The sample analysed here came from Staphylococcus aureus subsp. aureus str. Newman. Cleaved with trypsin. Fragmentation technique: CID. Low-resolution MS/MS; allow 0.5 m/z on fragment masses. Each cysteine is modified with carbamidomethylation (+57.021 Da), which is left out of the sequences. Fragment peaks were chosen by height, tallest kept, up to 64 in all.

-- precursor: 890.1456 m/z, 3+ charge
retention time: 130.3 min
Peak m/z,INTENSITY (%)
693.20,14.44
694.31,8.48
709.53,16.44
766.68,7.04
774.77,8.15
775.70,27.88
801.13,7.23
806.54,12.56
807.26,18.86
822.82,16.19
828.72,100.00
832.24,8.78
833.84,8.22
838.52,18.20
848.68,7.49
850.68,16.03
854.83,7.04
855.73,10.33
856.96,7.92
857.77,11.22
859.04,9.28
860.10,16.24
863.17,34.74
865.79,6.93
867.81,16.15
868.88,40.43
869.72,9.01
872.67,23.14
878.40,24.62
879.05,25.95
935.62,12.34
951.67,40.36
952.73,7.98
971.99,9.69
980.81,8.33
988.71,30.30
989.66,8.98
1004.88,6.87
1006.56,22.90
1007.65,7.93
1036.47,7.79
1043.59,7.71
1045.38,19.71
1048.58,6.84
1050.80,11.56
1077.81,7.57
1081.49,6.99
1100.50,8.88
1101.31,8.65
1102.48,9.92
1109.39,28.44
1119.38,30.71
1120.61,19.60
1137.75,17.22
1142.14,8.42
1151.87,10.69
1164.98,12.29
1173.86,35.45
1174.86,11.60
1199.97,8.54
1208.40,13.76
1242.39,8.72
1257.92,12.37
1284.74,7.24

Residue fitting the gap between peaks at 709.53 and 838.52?
gap=128.99; residue=glutamate (E); residue mass=129.04

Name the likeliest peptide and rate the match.
ANHEQIIEAIK(+8)EM(ox)SVLELNDLVK(+8)
Probability: 99%

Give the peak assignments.
y6 709.53, y13²⁺ 775.70, b14-H2O²⁺ 801.13, b7 806.54, y21³⁺ 828.72, y14²⁺ 832.24, y7 838.52, y15²⁺ 867.81, y8 951.67, y8 iso1 952.73, b17²⁺ 980.81, y17²⁺ 988.71, b9 1006.56, b9 iso1 1007.65, y18²⁺ 1045.38, y9 1050.80, y19²⁺ 1109.39, y10 1137.75, b20²⁺ 1151.87, y20²⁺ 1173.86, b21²⁺ 1208.40, y21²⁺ 1242.39, b22²⁺ 1257.92, y11 1284.74

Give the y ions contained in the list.
y6, y7, y8, y9, y10, y11, y13, y14, y15, y17, y18, y19, y20 and y21.